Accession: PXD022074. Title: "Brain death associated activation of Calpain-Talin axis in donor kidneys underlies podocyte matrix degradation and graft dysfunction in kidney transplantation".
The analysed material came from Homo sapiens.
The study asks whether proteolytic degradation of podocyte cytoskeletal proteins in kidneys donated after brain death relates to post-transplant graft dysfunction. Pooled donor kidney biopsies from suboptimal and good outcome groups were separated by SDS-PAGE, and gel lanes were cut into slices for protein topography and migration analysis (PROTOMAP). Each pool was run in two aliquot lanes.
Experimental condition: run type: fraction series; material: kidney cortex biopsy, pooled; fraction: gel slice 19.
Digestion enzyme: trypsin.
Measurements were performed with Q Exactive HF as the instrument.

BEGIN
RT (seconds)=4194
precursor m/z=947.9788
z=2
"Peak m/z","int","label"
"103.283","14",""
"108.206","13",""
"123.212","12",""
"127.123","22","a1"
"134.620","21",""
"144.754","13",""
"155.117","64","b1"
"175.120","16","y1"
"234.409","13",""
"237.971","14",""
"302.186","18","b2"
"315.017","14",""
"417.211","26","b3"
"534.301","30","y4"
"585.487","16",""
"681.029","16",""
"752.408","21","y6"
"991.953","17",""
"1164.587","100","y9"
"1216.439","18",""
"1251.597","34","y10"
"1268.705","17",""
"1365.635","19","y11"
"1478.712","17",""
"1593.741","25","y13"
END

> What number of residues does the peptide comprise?
Residue count: 15.

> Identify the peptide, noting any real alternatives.
[+26.0157]-KFDLNSPWEAFPVYR - 85%

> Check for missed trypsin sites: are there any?
1: after K1.

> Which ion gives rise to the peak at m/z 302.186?
The m/z 302.186 peak is b2, meaning the first 2 residues (KF), charge 1+.

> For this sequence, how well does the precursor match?
Since the calculated m/z is 947.9780, the error works out to +0.9 ppm.

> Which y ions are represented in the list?
y1, y4, y6, y9, y10, y11 and y13.